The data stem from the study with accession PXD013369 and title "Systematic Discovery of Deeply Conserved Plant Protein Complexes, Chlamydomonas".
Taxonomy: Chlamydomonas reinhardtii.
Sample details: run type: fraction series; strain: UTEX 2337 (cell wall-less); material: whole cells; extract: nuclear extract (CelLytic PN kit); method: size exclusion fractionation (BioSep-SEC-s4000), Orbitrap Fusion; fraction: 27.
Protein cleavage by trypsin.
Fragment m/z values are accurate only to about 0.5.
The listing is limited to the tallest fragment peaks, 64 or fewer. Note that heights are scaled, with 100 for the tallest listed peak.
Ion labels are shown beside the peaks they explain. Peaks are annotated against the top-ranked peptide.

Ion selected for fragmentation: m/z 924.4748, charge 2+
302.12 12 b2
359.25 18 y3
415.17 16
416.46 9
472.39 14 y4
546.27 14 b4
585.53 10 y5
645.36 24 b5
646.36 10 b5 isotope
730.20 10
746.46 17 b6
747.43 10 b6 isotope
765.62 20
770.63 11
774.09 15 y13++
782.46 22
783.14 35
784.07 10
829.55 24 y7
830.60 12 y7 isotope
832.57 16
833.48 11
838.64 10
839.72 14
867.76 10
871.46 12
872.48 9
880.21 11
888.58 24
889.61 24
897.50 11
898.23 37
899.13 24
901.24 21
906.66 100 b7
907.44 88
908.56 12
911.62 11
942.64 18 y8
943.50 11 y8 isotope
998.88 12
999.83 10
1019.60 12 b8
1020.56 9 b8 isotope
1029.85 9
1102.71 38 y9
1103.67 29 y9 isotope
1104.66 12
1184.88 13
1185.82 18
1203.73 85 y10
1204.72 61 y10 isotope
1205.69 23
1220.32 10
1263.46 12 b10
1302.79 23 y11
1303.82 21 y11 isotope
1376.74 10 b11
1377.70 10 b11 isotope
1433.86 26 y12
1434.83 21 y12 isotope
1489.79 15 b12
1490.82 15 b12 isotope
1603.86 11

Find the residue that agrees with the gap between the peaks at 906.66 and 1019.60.
The step is 112.94; leucine or isoleucine (L/I) has residue mass 113.08 and matches it.

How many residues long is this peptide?
15 residues long.

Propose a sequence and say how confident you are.
- DWIMVTC[Carbamidomethyl]IDELLLAR | 0.99